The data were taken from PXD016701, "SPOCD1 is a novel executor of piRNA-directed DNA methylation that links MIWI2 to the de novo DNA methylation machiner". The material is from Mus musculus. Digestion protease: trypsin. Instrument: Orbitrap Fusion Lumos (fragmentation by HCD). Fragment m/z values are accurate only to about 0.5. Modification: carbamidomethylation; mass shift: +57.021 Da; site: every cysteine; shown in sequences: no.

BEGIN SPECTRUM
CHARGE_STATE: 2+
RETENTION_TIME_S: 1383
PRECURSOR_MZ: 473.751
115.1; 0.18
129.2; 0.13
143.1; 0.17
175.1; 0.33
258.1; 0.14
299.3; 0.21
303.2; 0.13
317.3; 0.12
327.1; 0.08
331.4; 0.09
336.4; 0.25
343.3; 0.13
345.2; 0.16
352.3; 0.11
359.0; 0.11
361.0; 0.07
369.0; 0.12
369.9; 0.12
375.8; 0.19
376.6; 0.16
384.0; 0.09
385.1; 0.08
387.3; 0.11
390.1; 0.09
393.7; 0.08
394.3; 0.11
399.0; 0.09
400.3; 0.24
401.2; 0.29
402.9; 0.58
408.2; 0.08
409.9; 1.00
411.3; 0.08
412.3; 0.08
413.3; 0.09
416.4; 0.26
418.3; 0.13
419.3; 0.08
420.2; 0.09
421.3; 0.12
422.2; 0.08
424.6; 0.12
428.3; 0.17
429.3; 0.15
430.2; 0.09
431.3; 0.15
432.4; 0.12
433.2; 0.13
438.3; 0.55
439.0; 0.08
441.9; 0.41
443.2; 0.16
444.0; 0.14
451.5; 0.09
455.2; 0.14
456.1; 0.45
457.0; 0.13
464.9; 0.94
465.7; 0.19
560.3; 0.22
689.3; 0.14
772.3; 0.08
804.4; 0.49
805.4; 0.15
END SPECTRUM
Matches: {"AADEEKKR": "confident, 99%"}
Calculated mass: 945.4880 Da
Intensity explained: 37%
Backbone bonds with an ion: 7 of 7
Source protein: Switch-associated protein 70 (Swap70, Q6A028)
Organism: Mus musculus
Observed mass: 945.487 Da
Stretches of unproven order: none
Ion assignments: [(115.1, "a2"), (143.1, "b2"), (175.1, "y1"), (258.1, "b3"), (303.2, "y2"), (345.2, "y5(2+)"), (402.9, "y6(2+)"), (413.3, "y3-H2O"), (431.3, "y3"), (438.3, "y7(2+)"), (464.9, "precursor-H2O(2+)"), (560.3, "y4"), (689.3, "y5"), (772.3, "b7"), (804.4, "y6"), (805.4, "y6 iso1")]